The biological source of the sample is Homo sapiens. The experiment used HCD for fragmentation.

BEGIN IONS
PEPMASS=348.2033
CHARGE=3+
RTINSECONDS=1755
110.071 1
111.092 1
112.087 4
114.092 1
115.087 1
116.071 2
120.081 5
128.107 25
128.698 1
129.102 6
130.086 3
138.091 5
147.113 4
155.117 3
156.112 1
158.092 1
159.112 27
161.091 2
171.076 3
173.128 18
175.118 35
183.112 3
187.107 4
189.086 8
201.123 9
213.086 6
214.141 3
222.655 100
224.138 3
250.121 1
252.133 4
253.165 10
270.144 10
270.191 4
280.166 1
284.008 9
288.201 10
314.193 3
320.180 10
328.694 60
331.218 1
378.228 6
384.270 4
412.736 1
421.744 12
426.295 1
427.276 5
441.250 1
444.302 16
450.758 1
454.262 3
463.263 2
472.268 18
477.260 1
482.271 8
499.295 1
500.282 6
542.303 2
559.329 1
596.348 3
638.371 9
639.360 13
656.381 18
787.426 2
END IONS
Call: VTSVPDIRR
Confidence: 99%
Competing matches: none found
Modifications: none
Monoisotopic mass: 1041.5931 Da
Explained intensity: 78%
Source protein: Integrin-linked kinase-associated serine/threonine phosphatase 2C (ILKAP, Q9H0C8)
Measured neutral mass: 1041.588 Da
Interpreted peaks:
y3^2+ 222.655
y5^2+ 328.694
y1 175.118
int. SV-CO 159.112
y8^2+ 472.268
y5 656.381
a2 173.128
y3 444.302
y5-NH3 639.360
y7^2+ 421.744
b3-H2O 270.144
y5-NH3^2+ 320.180
b2 201.123
y5-H2O 638.371
int. TS 189.086
int. PDIR 482.271
int. PD 213.086
y6^2+ 378.228
y3-NH3 427.276
int. IR 270.191
int. SV 187.107
R-NH3 immonium 112.087
int. TS-H2O 171.076
y3-NH3^2+ 214.141
y2-NH3 314.193
b2-H2O 183.112
int. TS-CO 161.091
y4-NH3 542.303
y8-H2O^2+ 463.263
y4 559.329
y2 331.218
y1-NH3 158.092
y4^2+ 280.166
y3-H2O 426.295
y7-H2O^2+ 412.736